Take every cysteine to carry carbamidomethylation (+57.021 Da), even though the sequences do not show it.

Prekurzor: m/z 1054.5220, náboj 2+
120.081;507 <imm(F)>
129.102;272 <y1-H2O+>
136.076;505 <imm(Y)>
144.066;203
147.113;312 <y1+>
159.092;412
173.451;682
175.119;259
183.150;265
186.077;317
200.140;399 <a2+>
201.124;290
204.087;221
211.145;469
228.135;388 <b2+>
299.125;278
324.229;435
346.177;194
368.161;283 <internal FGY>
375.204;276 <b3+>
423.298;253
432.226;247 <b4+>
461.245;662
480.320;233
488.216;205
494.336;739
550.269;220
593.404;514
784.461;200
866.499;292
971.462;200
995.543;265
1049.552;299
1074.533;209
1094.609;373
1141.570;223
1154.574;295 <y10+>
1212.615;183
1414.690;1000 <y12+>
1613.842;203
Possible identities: {"NLFGYVPYPDSVLEGFYK": "90%"}
PTMs: none; Chemical formula: C103H142N20O28; Theoretical neutral mass: 2107.0302 Da; Backbone bonds with an ion: 6 of 17; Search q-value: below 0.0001; Stretches of unproven order: N1-L2, Y5-V6, P7-Y8, P9-Y17

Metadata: Sample conditions: organism: mouse cecal microbiota; treatment: 100% U-13C glucose labelling; medium: deoxygenated M9 medium with 0.3 g/L sodium thioglycolate; setting: anaerobic incubation. The peptides result from digestion with trypsin. These are HCD spectra acquired on Orbitrap Fusion Lumos.